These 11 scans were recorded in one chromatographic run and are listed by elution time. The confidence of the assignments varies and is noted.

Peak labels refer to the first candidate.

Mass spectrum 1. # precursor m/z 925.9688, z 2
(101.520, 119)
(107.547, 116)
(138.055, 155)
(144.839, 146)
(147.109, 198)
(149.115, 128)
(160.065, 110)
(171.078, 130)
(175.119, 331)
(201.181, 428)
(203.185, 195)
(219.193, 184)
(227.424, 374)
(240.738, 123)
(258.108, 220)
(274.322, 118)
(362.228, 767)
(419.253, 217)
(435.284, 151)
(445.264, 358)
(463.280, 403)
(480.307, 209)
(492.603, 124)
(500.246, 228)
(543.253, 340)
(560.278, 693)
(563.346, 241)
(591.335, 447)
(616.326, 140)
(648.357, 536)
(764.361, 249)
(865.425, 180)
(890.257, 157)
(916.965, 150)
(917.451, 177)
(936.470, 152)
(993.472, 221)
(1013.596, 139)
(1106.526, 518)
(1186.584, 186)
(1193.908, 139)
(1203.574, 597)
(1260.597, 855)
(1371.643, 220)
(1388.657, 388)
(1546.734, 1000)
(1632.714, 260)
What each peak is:
175.119 → y1
560.278 → y6
764.361 → y8
865.425 → y9
936.470 → y10
993.472 → y11
1106.526 → y12
1203.574 → y13
1260.597 → y14
1388.657 → y15
362.228 → b1
463.280 → b2
591.335 → b3
648.357 → b4
543.253 → y6-17
1371.643 → y15-17
445.264 → b2-18
435.284 → a2
563.346 → a3
916.965 → parent-18^2
917.451 → parent-17^2
258.108 → internal P[+15.9949]GS
Proposed peptides:
  [+304.2054]-GTQGPP[+15.9949]GATGFP[+15.9949]GSAGR (prob. 75%)

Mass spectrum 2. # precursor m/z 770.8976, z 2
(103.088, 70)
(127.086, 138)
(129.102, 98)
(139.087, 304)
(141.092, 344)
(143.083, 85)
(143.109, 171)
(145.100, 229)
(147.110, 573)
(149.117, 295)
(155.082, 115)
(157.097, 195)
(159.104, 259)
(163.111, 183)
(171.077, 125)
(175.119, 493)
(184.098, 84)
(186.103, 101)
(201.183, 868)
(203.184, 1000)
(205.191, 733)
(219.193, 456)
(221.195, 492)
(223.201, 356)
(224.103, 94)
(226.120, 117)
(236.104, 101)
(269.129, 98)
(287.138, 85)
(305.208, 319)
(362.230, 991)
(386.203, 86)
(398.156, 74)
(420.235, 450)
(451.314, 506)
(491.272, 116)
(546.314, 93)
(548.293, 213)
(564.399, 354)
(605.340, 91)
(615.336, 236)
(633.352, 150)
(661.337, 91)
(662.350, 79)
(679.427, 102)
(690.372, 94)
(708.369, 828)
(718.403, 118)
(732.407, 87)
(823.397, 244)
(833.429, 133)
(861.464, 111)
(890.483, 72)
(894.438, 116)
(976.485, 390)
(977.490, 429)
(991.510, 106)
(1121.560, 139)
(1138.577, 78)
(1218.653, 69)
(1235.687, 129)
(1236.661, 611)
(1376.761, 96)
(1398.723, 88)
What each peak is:
175.119 → y1
708.369 → y6
823.397 → y7
894.438 → y8
1121.560 → y10
420.235 → b1
548.293 → b2
718.403 → b4
833.429 → b5
991.510 → b7
1138.577 → b8
287.138 → y2-17
386.203 → y3-17
976.485 → y9-17
977.490 → y9-17 isotope
Proposed peptides:
  [+304.2054]-DQVAN[+0.9840]SAFVER (prob. 99%)
Modifications: an iTRAQ 8-plex tag on the N-terminus and deamidation on N5
Backbone bonds with an ion: 8 of 10
Species: Capra hircus

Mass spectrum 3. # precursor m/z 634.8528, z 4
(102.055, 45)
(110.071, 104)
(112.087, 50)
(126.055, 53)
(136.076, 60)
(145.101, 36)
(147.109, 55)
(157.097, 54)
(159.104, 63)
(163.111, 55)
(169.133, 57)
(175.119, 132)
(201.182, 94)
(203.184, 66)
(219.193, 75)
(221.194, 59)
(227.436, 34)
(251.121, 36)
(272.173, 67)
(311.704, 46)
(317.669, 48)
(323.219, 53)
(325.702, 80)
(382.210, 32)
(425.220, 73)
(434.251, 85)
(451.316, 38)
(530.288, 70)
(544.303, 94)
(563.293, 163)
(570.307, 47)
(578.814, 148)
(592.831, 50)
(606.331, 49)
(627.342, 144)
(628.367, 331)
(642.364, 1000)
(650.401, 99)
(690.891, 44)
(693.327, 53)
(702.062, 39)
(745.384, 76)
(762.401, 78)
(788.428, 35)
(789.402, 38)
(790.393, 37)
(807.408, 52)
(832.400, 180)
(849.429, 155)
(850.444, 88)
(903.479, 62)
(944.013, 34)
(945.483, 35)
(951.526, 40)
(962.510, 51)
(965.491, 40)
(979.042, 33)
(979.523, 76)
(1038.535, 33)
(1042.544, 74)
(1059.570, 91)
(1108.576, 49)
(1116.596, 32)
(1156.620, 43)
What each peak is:
175.119 → y1
272.173 → y2
762.401 → y7
849.429 → y8
425.220 → y8^2
962.510 → y9
1059.570 → y10
530.288 → y10^2
1156.620 → y11
578.814 → y11^2
627.342 → y12^2
434.251 → b1
563.293 → b2
544.303 → b7^2
592.831 → b8^2
642.364 → b9^2
690.891 → b10^2
745.384 → y7-17
832.400 → y8-17
945.483 → y9-17
1042.544 → y10-17
570.307 → y11-17^2
979.042 → y19-17^2
606.331 → a3
650.401 → internal PSLRPV
102.055 → Imm-E
112.087 → Imm-R-17
136.076 → Imm-Y
Proposed peptides:
  [+304.2054]-EEAPSLRPVPPPISGGGYRPR (prob. 99%)
Modifications: an iTRAQ 8-plex tag on the N-terminus
Backbone bonds with an ion: 12 of 20
Species: Capra hircus

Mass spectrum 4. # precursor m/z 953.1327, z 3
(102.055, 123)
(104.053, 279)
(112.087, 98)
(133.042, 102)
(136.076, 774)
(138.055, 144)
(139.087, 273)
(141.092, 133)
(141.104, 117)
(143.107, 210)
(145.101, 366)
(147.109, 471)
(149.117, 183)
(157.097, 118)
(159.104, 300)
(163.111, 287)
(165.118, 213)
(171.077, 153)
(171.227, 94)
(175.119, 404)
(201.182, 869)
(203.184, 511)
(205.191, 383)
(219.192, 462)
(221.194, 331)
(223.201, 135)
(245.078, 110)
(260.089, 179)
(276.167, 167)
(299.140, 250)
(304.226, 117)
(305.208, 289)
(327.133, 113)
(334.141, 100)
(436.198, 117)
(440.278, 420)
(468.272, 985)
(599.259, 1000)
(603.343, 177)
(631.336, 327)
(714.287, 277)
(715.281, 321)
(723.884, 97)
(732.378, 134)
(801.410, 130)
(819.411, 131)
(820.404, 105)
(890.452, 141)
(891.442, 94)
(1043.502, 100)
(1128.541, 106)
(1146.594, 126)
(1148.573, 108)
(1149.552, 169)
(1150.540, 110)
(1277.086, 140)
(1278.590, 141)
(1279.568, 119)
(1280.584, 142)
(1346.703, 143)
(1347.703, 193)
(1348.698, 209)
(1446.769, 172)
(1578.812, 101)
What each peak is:
175.119 → y1
276.167 → y2
436.198 → y3
599.259 → y4
714.287 → y5
1146.594 → y6
1346.703 → y8
468.272 → b1
631.336 → b2
732.378 → b3
819.411 → b4
890.452 → b5
1149.552 → b8
1278.590 → b9
801.410 → b4-18
440.278 → a1
603.343 → a2
260.089 → internal SGD
102.055 → Imm-E
104.053 → Imm-M
112.087 → Imm-R-17
133.042 → Imm-C(cam)
136.076 → Imm-Y
1347.703 → y8 isotope
1348.698 → y8 2nd isotope
Proposed peptides:
  [+304.2054]-YYTSASGDEMVSLK[+304.2054]DYC[+57.0215]TR selected as M+3 (prob. 99%)
Modifications: an iTRAQ 8-plex tag on the N-terminus, an iTRAQ 8-plex tag on K14 and carbamidomethylation on C17
Backbone bonds with an ion: 14 of 18
Species: Capra hircus

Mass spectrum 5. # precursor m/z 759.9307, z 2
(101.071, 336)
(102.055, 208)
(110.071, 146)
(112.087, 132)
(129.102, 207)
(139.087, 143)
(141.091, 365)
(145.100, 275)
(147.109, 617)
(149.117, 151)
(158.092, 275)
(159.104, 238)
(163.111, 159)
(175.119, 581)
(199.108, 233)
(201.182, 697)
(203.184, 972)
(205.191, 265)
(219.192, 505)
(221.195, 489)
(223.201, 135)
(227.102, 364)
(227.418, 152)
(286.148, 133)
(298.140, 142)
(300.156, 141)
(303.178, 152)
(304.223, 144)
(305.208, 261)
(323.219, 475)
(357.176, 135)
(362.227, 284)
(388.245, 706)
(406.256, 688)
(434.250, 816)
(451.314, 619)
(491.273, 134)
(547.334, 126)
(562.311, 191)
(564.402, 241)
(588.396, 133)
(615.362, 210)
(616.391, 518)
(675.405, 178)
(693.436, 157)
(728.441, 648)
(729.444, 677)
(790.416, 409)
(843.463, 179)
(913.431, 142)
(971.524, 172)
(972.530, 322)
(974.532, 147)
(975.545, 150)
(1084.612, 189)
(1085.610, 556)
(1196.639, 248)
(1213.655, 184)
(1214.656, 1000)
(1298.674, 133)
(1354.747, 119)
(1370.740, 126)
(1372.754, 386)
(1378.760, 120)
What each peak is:
175.119 → y1
303.178 → y3
615.362 → y6
728.441 → y7
843.463 → y8
971.524 → y9
1084.612 → y10
434.250 → b1
547.334 → b2
675.405 → b3
790.416 → b4
974.532 → b6
158.092 → y1-17
286.148 → y3-17
406.256 → a1
300.156 → internal DLA
357.176 → internal LQD
101.071 → Imm-Q
102.055 → Imm-E
112.087 → Imm-R-17
729.444 → y7 isotope
972.530 → y9 isotope
1085.610 → y10 isotope
Proposed peptides:
  [+304.2054]-ELQDLALQGAR selected as M+1 (prob. 99%)
Modifications: an iTRAQ 8-plex tag on the N-terminus
Backbone bonds with an ion: 8 of 10

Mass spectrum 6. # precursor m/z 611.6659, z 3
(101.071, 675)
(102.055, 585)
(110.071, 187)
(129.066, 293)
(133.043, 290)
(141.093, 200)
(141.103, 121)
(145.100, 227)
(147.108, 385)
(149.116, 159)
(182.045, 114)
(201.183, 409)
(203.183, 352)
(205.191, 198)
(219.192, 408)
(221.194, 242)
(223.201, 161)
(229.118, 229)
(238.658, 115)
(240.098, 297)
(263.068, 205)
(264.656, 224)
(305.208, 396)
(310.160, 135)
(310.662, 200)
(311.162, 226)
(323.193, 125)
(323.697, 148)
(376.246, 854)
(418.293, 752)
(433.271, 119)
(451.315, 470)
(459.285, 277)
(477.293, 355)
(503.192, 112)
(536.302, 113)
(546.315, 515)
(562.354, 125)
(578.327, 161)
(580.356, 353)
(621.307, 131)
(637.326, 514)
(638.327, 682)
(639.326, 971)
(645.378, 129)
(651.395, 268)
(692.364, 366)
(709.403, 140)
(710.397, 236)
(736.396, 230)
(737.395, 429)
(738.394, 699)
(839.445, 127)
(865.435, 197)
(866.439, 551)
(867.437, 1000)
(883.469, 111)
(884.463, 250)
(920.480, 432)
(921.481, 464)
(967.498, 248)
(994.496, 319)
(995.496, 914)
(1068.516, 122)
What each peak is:
451.315 → y1
580.356 → y2
651.395 → y3
418.293 → b1
578.327 → b2
692.364 → b4
920.480 → b6
102.055 → Imm-E
133.043 → Imm-C(cam)
305.208 → intact tag
921.481 → b6 isotope
Proposed peptides:
  [+304.2054]-IC[+57.0215]GGLDM[+15.9949]LAEK[+304.2054] selected as M+2 (prob. 85%)
Modifications: an iTRAQ 8-plex tag on the N-terminus, carbamidomethylation on C2, oxidation on M7 and an iTRAQ 8-plex tag on K11
Backbone bonds with an ion: 7 of 10

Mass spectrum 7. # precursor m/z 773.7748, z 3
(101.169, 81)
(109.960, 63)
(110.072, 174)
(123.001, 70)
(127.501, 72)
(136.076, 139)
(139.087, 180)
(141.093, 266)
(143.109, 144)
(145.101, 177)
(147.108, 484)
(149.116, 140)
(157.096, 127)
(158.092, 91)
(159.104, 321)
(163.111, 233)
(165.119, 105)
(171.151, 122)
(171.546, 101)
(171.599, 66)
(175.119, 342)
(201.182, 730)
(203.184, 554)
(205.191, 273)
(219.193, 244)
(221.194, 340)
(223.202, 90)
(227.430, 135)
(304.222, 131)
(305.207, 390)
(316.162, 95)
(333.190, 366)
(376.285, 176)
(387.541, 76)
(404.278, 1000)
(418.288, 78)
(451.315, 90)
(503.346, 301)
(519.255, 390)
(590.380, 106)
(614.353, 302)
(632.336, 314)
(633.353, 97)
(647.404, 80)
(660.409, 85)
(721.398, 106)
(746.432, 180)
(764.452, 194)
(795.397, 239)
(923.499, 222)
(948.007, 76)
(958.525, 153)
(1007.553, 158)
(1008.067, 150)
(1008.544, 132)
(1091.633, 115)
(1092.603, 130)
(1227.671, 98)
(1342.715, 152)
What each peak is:
175.119 → y1
333.190 → y3
519.255 → y5
632.336 → y6
795.397 → y7
614.353 → y8^2
1342.715 → y9
721.398 → y10^2
404.278 → b1
503.346 → b2
590.380 → b3
764.452 → b5
1091.633 → b8
158.092 → y1-17
316.162 → y3-17
746.432 → b5-18
376.285 → a1
647.404 → internal VDK[+304.2054]
136.076 → Imm-Y
Proposed peptides:
  [+304.2054]-VVSSSIVDK[+304.2054]YIGESAR selected as M+1 (prob. 99%)
Modifications: an iTRAQ 8-plex tag on the N-terminus and an iTRAQ 8-plex tag on K9
Backbone bonds with an ion: 12 of 15
Species: Capra hircus

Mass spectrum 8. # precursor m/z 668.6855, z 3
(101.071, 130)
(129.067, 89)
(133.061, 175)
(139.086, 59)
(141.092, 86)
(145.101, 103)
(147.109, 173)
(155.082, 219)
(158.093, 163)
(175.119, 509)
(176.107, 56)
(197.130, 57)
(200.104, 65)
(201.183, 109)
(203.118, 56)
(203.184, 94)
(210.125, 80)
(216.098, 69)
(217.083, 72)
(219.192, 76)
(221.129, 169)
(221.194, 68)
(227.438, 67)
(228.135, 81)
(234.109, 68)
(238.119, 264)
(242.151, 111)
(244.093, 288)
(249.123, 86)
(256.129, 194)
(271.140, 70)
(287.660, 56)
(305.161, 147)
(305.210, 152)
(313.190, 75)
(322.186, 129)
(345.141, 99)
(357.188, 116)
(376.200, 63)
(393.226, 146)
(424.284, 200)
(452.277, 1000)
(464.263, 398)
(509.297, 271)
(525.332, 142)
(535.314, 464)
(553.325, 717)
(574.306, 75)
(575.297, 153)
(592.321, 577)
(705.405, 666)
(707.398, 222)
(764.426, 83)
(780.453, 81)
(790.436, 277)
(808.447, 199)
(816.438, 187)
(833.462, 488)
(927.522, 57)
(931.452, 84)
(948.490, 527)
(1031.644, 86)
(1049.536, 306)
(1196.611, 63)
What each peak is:
175.119 → y1
322.186 → y2
393.226 → y3
464.263 → y4
592.321 → y5
705.405 → y6
833.462 → y7
948.490 → y8
1049.536 → y9
1196.611 → y10
452.277 → b1
553.325 → b2
707.398 → b4
808.447 → b5
158.093 → y1-17
305.161 → y2-17
376.200 → y3-17
575.297 → y5-17
816.438 → y7-17
931.452 → y8-17
535.314 → b2-18
790.436 → b5-18
424.284 → a1
525.332 → a2
780.453 → a5
155.082 → internal PG
200.104 → internal QA
216.098 → internal N[+0.9840]Q-28
217.083 → internal TN[+0.9840]
221.129 → internal TF-28
238.119 → internal TPG-18
242.151 → internal QI
244.093 → internal N[+0.9840]Q
249.123 → internal TF
256.129 → internal TPG
271.140 → internal QAA
345.141 → internal TN[+0.9840]Q
101.071 → Imm-Q
305.210 → intact tag
Proposed peptides:
  [+304.2054]-FTPGTFTN[+0.9840]QIQAAFR (prob. 99%)
Modifications: an iTRAQ 8-plex tag on the N-terminus and deamidation on N8
Backbone bonds with an ion: 13 of 14

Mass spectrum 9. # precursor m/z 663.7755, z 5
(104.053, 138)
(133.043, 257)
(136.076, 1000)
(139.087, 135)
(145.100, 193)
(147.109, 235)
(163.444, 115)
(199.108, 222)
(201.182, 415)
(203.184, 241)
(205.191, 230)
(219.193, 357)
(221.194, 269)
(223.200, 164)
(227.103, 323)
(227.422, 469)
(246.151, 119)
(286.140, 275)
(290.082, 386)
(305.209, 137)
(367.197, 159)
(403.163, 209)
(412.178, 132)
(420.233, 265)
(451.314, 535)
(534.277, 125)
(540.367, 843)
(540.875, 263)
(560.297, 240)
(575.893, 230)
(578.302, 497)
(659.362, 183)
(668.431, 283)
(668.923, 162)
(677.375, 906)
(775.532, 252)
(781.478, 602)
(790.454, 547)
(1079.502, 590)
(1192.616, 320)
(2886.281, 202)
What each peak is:
451.314 → y1
540.367 → y4^2
575.893 → y5^2
668.431 → y7^2
781.478 → y9^2
420.233 → b1
578.302 → b3
677.375 → b4
790.454 → b5
1192.616 → b8
560.297 → b3-18
659.362 → b4-18
199.108 → internal PE-28
227.103 → internal PE
403.163 → internal LC[+57.0215]E
412.178 → internal PEGQ
133.043 → Imm-C(cam)
136.076 → Imm-Y
305.209 → intact tag
Proposed peptides:
  [+304.2054]-DGTVLC[+57.0215]ELINGLYPEGQAPVK[+304.2054]K[+304.2054] selected as M+1 (prob. 55%)
  [+304.2054]-DGTVLC[+57.0215]ELIN[+0.9840]GLYPEGQAPVK[+304.2054]K[+304.2054] (prob. 35%)

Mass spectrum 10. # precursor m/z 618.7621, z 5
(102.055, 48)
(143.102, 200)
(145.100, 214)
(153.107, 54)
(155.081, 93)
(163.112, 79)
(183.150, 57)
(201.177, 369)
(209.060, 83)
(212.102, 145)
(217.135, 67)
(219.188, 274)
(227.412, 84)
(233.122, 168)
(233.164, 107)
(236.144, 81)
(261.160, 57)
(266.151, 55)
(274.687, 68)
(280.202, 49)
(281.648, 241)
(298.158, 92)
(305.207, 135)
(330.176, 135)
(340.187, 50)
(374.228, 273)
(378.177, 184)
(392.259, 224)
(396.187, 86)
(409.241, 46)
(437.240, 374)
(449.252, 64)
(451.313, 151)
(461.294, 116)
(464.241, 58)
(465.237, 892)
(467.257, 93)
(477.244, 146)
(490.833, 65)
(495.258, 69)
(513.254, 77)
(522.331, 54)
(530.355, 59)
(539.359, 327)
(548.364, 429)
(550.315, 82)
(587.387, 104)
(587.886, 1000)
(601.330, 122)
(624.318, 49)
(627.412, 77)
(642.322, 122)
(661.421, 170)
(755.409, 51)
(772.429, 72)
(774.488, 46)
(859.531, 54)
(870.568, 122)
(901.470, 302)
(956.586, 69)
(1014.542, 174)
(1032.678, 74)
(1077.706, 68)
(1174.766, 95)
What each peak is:
451.313 → y1
548.364 → y2
274.687 → y2^2
490.833 → y3^2
1077.706 → y4
539.359 → y4^2
1174.766 → y5
587.886 → y5^2
392.259 → y5^3
661.421 → y6^2
465.237 → b1
530.355 → y2-18
437.240 → a1
155.081 → internal GP
212.102 → internal GGP
550.315 → internal PPELL
102.055 → Imm-E
305.207 → intact tag
Proposed peptides:
  [+304.2054]-C[+57.0215]PPPELLGGPSVFIFPPK[+304.2054]PK[+304.2054] (prob. 90%)
Modifications: an iTRAQ 8-plex tag on the N-terminus, carbamidomethylation on C1, an iTRAQ 8-plex tag on K18 and an iTRAQ 8-plex tag on K20
Backbone bonds with an ion: 7 of 19

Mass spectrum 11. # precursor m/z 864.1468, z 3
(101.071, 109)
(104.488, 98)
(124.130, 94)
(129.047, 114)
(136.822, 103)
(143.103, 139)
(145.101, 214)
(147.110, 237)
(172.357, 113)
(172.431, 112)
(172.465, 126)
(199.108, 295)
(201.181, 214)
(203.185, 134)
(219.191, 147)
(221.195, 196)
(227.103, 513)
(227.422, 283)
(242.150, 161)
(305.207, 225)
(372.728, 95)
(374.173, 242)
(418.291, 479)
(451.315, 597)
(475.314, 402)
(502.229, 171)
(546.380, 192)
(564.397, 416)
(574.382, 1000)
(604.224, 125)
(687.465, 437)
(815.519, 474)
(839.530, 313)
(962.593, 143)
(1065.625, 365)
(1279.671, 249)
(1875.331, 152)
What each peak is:
451.315 → y1
564.397 → y2
839.530 → y4
1065.625 → y6
418.291 → b1
475.314 → b2
574.382 → b3
687.465 → b4
815.519 → b5
962.593 → b6
1279.671 → b9
227.103 → internal PE
242.150 → internal LQ
101.071 → Imm-Q
305.207 → intact tag
Proposed peptides:
  [+304.2054]-IGVLQFSN[+0.9840]DVFPEFQLK[+304.2054] (prob. 90%)
Modifications: an iTRAQ 8-plex tag on the N-terminus, deamidation on N8 and an iTRAQ 8-plex tag on K17
Backbone bonds with an ion: 11 of 16

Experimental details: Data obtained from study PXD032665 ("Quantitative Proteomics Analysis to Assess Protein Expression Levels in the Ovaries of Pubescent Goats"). Derived from Capra hircus. Sample details: strain: Anhui white goat; material: ovary; itraq mix: prepubertal and pubertal ovaries. Digest: trypsin. Instrument of acquisition: Q Exactive HF.